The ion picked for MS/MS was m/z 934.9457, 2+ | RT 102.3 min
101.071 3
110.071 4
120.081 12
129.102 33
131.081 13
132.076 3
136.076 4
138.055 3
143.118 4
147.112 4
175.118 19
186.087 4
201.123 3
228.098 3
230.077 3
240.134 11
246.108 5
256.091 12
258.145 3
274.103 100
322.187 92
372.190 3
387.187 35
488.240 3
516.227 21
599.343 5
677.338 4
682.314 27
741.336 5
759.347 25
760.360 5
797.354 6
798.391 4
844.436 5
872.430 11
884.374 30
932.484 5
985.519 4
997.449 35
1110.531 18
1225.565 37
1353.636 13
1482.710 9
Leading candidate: [Carbamidomethyl]-TDLEKDIISDTSGDFR
Estimated confidence: more likely than not
Observed mass: 1867.877 Da
Ions assigned: 120.08 immonium F, 131.08 a1, 175.12 y1, 201.12 int. IS, 240.13 int. EK-H2O, 246.11 a2, 256.09 b2-H2O, 258.15 int. EK, 274.10 b2, 322.19 y2, 387.19 b3, 516.23 b4, 677.34 y12++, 682.31 y6, 741.34 b6-H2O, 759.35 b6, 797.35 y7, 798.39 y14++, 844.44 a7, 872.43 b7, 884.37 y8, 985.52 b8, 997.45 y9, 1110.53 y10, 1225.57 y11, 1482.71 y13

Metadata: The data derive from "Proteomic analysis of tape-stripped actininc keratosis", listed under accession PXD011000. The biological source of the sample is Homo sapiens. Sample conditions: material: skin stratum corneum (tape strip); clinical group: normal skin. Digestion enzyme: trypsin. Fragmentation was carried out by HCD, with Q Exactive as the instrument.